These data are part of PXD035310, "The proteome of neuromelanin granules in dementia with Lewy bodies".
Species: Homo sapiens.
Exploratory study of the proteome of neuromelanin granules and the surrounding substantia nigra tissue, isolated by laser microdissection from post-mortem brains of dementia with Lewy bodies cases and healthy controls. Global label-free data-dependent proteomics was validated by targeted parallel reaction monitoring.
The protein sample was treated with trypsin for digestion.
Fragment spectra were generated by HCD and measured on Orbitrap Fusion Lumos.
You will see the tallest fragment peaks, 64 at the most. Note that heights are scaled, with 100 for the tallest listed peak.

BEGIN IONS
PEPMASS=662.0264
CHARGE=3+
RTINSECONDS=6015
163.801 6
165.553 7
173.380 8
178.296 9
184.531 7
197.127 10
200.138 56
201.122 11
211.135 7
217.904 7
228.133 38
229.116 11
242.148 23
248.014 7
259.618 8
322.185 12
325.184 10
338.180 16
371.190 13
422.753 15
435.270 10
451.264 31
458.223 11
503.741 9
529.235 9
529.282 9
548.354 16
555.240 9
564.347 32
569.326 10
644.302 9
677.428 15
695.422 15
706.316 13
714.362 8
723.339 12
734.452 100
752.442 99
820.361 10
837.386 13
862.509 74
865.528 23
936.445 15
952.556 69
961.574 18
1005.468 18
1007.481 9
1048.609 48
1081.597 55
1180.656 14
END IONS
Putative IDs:
1. (cam)-GLYQGFNVSVQGIIIYR | low
Annotation: 200.138 a2; 228.133 b2; 338.180 y2; 451.264 y3; 564.347 y4; 677.428 y5; 706.316 b6-NH3; 723.339 b6; 734.452 y6; 820.361 b7-NH3; 837.386 b7; 862.509 y7; 936.445 b8; 961.574 y8; 1005.468 b9-H2O; 1048.609 y9